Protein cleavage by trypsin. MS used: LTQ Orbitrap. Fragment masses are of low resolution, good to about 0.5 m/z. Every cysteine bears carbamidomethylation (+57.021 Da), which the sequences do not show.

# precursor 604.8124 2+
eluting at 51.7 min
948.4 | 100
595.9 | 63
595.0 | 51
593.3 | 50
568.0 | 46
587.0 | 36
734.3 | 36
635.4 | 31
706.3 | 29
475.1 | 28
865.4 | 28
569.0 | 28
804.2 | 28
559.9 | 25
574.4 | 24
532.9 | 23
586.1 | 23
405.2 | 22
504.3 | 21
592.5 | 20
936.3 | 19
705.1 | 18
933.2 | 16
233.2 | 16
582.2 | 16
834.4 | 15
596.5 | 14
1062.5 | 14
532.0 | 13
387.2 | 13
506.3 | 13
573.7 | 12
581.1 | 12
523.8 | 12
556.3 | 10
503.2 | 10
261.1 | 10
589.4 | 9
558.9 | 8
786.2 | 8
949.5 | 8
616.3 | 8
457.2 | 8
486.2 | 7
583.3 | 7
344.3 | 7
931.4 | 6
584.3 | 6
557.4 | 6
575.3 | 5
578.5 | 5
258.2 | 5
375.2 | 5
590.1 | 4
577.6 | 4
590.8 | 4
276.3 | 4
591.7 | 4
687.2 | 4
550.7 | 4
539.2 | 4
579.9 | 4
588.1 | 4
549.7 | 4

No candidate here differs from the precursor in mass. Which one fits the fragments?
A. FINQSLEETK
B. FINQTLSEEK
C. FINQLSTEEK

Option: C; peptide: FINQLSTEEK.

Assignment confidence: very strong
Fragment annotation:
a2 233.2
y2-H2O 258.2
b2 261.1
y2 276.3
b3 375.2
y3-H2O 387.2
y3 405.2
a4 or y8 2+ 475.1
b4-NH3 486.2
b4 503.2
y4 506.3
y5 593.3
prec-H2O 2+ 595.9
b5 616.3
y6 706.3
b7 804.2
y7 834.4
y8-NH3 931.4
b8 933.2
y8 948.4
y8 isotope 949.5
b9 1062.5